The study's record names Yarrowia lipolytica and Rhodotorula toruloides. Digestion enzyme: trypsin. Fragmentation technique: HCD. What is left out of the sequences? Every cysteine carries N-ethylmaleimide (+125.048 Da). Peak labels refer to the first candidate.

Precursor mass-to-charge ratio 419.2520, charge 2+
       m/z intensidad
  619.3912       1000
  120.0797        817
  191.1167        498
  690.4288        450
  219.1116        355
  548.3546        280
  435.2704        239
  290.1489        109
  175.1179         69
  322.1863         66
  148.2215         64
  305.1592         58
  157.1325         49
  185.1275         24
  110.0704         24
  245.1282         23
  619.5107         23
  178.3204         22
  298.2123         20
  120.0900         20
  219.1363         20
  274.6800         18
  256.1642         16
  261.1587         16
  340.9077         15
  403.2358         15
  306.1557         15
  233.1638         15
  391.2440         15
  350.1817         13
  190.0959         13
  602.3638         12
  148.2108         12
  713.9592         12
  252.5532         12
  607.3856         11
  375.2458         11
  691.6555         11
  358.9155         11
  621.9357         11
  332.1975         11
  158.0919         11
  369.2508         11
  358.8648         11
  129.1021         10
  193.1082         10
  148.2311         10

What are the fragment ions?
120.0797: immonium F; 157.1325: internal-AL-CO; 158.0919: y1-NH3; 175.1179: y1; 185.1275: internal-AL; 191.1167: a2; 219.1116: b2; 233.1638: internal-LF-CO; 256.1642: internal-AAL; 261.1587: internal-LF; 274.6800: y4++; 290.1489: b3; 298.2123: internal-ALL; 305.1592: y2-NH3; 322.1863: y2; 369.2508: internal-AALL; 403.2358: b4; 435.2704: y3; 548.3546: y4; 602.3638: y5-NH3; 619.3912: y5; 690.4288: y6

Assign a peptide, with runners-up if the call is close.
FAALLFR
How sure: confident